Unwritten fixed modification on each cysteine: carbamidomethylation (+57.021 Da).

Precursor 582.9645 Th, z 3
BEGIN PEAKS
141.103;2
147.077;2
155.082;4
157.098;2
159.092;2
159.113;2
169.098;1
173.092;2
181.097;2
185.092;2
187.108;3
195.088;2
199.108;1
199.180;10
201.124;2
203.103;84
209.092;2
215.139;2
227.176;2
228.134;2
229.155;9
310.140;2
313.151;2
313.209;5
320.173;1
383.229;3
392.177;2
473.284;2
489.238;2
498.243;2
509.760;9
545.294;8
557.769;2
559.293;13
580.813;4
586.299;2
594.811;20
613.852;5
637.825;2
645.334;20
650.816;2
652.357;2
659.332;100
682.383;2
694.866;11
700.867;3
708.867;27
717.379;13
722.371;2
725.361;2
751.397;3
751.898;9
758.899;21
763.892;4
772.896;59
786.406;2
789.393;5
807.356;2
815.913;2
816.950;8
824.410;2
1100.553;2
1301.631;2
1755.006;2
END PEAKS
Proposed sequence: RRETWTTSVAEVQPS
Confidence in the match: 99%
Mods: none
Precursor mass error: +1.1 ppm
Intensity explained: 64%
Bonds covered: 7 of 14
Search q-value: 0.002
Source protein: Prothrombin (F2, P00735)
Taxon: Bos taurus
Residues the ladder does not order: E3-S8, P14-S15
Peak assignments:
BEGIN PEAKS
141.103;2 n/a
147.077;2 n/a
155.082;4 n/a
157.098;2 n/a
159.092;2 imm. W
159.113;2 int. SV-CO
169.098;1 int. SV-H2O
173.092;2 n/a
181.097;2 n/a
185.092;2 y2-H2O
187.108;3 int. SV
195.088;2 n/a
199.108;1 n/a
199.180;10 n/a
201.124;2 n/a
203.103;84 y2
209.092;2 n/a
215.139;2 n/a
227.176;2 n/a
228.134;2 int. VQ
229.155;9 n/a
310.140;2 n/a
313.151;2 y3-H2O
313.209;5 b2
320.173;1 n/a
383.229;3 n/a
392.177;2 n/a
473.284;2 n/a
489.238;2 n/a
498.243;2 n/a
509.760;9 b8++
545.294;8 n/a
557.769;2 n/a
559.293;13 b9++
580.813;4 n/a
586.299;2 b10-NH3++
594.811;20 b10++
613.852;5 n/a
637.825;2 n/a
645.334;20 n/a
650.816;2 b11-NH3++
652.357;2 n/a
659.332;100 b11++
682.383;2 n/a
694.866;11 n/a
700.867;3 n/a
708.867;27 b12++
717.379;13 n/a
722.371;2 n/a
725.361;2 n/a
751.397;3 n/a
751.898;9 n/a
758.899;21 n/a
763.892;4 b13-H2O++
772.896;59 b13++
786.406;2 n/a
789.393;5 n/a
807.356;2 n/a
815.913;2 n/a
816.950;8 n/a
824.410;2 n/a
1100.553;2 b9-NH3
1301.631;2 n/a
1755.006;2 n/a
END PEAKS

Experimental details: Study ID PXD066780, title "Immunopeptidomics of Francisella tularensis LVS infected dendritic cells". The study identifies MHC class II peptides from Francisella tularensis presented by mouse bone marrow-derived dendritic cells infected with the LVS strain or its dsbA deletion mutant, with lipopolysaccharide-stimulated uninfected cells as controls. It also compares the proteomes of in vitro cultured LVS and LVS dsbA mutant bacteria by label-free quantitation. The samples were not digested with a protease. Instrument of acquisition: Q Exactive.